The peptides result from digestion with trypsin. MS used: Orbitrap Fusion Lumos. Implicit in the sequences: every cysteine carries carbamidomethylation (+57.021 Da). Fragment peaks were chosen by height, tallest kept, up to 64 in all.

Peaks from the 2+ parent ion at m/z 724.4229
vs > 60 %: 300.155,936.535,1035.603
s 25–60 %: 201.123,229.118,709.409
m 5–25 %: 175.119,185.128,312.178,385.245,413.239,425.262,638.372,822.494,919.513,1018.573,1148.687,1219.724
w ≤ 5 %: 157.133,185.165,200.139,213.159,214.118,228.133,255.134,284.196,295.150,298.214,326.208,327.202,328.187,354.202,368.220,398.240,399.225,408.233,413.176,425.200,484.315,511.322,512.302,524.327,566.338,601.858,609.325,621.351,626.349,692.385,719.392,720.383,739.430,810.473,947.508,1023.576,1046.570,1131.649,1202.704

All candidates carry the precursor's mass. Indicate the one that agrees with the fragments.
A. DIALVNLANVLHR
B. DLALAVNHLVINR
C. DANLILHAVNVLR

Chosen: A (DIALVNLANVLHR). Ion types: b and y; matched: 19 for A, 7 for B and 1 for C.

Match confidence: 99%
Interpreted peaks: 936.535 y8 | 300.155 b3 | 1035.603 y9 | 709.409 y6 | 229.118 b2 | 201.123 a2 | 1148.687 y10 | 413.239 b4 | 822.494 y7 | 1219.724 y11 | 638.372 y5 | 175.119 y1 | 312.178 y2 | 919.513 y8-NH3 | 425.262 y3 | 185.128 internal IA | 1018.573 y9-NH3 | 385.245 a4 | 512.302 b5 | 157.133 internal IA-CO | 524.327 y4 | 327.202 internal LVN | 739.430 b7 | 185.165 internal LV-CO | 1202.704 y11-NH3 | 214.118 internal VN | 284.196 internal ALV | 398.240 internal ALVN | 200.139 internal NL-CO | 295.150 y2-NH3 | 692.385 y6-NH3 | 609.325 b6-NH3 | 626.349 b6 | 213.159 internal LV | 484.315 a5 | 228.133 internal NL | 566.338 y10-NH3++ | 408.233 y3-NH3 | 621.351 y5-NH3 | 298.214 internal IAL | 810.473 b8 | 601.858 y11-NH3++ | 1023.576 b10